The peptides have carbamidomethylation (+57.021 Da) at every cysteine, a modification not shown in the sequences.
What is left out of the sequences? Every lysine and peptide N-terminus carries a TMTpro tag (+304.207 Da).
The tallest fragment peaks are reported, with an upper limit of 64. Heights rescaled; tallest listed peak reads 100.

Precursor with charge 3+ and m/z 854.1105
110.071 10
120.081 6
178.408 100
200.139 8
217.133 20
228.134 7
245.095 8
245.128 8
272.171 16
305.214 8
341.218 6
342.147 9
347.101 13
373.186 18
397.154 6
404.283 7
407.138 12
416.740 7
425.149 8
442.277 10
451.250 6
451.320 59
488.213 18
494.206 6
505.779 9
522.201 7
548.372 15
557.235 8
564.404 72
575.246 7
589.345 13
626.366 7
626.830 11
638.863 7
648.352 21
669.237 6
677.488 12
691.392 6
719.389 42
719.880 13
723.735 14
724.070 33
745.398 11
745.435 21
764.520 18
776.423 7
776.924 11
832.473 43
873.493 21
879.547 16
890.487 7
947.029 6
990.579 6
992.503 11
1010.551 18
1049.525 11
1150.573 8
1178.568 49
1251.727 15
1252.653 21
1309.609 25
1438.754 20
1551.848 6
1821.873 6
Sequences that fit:
1) VEDALCGEMPFQDSILK (confidence 90%)
Formula: C100[13C]14H184N22[15N]4O35S2 | Calculated mass: 2559.3210 Da | Error: -4.4 ppm | Bonds covered: 13 of 16 | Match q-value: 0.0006 | Taxon: Homo sapiens | Precursor neutral mass: 2559.310 Da | Stretches of unproven order: E2-D3, P10-Q12
Fragment annotation:
imm F	120.081
internal PF-CO	217.133
internal PF	245.128
intact tag	305.214
internal CGE	347.101
internal PFQ	373.186
b1+	404.283
y1+	451.320
internal PFQD	488.213
y2+	564.404
internal PFQDS	575.246
y8++	626.366
b3+	648.352
y3+	677.488
a4+	691.392
b4+	719.389
y4+	764.520
b5+	832.473
y5+	879.547
y6-NH3+	990.579
b6+	992.503
b7+	1049.525
a8+	1150.573
b8+	1178.568
y8+	1251.727
b9+	1309.609

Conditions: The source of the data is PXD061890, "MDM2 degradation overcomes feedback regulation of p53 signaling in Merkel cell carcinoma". Taxonomy: Homo sapiens. Cleaved with trypsin. Fragmentation: HCD; instrument: Orbitrap Fusion Lumos.